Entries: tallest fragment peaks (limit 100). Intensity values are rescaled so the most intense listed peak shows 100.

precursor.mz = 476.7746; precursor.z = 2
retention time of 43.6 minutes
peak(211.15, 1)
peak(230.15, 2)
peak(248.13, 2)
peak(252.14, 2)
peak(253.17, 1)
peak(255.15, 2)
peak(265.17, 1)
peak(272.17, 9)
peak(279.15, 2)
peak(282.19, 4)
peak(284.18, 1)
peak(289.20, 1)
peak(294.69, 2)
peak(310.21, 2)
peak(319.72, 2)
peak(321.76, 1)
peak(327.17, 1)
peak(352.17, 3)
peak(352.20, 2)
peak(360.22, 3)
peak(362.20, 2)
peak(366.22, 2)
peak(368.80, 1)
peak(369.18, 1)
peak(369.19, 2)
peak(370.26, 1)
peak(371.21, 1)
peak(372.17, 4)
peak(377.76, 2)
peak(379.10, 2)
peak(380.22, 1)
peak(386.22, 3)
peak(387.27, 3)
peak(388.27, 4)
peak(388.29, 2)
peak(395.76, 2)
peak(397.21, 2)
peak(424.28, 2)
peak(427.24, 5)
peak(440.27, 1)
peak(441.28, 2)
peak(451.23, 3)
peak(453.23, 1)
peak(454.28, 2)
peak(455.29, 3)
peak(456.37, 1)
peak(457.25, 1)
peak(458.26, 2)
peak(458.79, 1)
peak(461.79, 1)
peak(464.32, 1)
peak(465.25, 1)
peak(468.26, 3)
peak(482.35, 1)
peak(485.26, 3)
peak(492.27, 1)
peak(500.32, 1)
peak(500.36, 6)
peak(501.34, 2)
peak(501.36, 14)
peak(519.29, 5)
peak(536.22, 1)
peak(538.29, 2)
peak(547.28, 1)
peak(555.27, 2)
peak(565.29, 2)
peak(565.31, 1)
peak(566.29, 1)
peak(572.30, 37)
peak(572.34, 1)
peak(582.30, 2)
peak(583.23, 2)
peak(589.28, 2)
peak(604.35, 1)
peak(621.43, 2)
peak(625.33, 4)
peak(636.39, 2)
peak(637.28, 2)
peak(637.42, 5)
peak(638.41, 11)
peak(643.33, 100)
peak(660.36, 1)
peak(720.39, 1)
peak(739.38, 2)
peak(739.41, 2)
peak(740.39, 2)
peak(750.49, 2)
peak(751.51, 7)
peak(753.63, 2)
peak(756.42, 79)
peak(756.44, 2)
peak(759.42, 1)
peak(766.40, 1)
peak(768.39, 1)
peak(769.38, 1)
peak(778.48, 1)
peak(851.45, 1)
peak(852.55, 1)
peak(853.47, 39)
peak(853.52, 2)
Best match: VPLAWNPR
Match confidence: 99%
Next best: none in contention
Modifications: none; Chemical formula: C45H69N13O10; Calculated monoisotopic mass: 951.5290 Da; Matched intensity: 62%; Bonds covered: 6 of 7; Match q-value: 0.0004; Protein: Contactin-associated protein 1 (CNTNAP1, P78357); Specificity: one end was not made by the enzyme; Order not fixed by the main ion series: P7-R8
Assignments: [(643.33, "y5"), (756.42, "y6"), (853.47, "y7"), (572.30, "y4"), (272.17, "y2"), (427.24, "y7(2+)"), (372.17, "internal AWN"), (386.22, "y3"), (468.26, "p-NH3(2+)"), (739.38, "y6-NH3"), (255.15, "y2-NH3"), (555.27, "y4-NH3"), (582.30, "internal PLAWN"), (369.19, "y3-NH3"), (211.15, "internal PL"), (371.21, "internal LAW")]

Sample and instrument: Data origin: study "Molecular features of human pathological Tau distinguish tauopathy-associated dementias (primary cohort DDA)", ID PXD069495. Sample source (organism): Homo sapiens. The peptides result from digestion with trypsin. The experiment used timsTOF Pro as its mass spectrometer.